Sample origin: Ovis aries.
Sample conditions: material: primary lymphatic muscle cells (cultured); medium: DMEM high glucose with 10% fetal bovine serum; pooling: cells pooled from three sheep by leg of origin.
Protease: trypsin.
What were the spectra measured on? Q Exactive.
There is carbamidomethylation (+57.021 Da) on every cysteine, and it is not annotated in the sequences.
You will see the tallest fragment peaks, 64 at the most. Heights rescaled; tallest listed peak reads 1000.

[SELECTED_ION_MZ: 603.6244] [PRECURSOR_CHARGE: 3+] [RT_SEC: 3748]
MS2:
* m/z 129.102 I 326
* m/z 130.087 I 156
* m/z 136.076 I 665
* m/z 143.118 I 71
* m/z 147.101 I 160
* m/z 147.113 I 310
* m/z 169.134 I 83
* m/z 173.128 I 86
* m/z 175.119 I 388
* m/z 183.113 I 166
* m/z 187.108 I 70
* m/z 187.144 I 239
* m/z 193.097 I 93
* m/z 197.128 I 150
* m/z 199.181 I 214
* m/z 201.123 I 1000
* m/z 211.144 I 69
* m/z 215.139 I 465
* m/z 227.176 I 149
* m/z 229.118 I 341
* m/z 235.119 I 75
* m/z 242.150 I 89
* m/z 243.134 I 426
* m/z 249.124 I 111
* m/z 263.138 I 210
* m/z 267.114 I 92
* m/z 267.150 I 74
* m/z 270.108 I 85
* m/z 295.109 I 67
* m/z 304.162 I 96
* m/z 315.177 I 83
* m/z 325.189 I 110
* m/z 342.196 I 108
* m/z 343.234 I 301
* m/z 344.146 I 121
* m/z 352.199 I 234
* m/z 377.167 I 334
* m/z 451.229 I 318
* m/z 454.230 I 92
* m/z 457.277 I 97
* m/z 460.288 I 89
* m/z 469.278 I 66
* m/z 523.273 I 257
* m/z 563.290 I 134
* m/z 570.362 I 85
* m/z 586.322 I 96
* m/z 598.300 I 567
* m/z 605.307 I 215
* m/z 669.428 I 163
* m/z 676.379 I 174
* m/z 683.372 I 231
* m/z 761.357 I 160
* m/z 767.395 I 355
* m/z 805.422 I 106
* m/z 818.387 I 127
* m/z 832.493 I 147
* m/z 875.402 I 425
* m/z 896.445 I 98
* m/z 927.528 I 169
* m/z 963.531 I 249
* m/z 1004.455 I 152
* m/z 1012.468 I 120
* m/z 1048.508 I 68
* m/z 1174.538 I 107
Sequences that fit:
1) TLHPGGLEEGGYFFER - high, 99%
Matched intensity: 37%
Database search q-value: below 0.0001
Annotated peaks:
136.076  Imm-Y
175.119  y1
187.144  a2
197.128  b2-H2O
215.139  b2
304.162  y2
325.189  int PGGL
352.199  b3
451.229  y3
454.230  int PGGLE
563.290  b6
598.300  y4
676.379  b7
761.357  y5
805.422  b8
818.387  y6
875.402  y7
1004.455  y8
1048.508  b11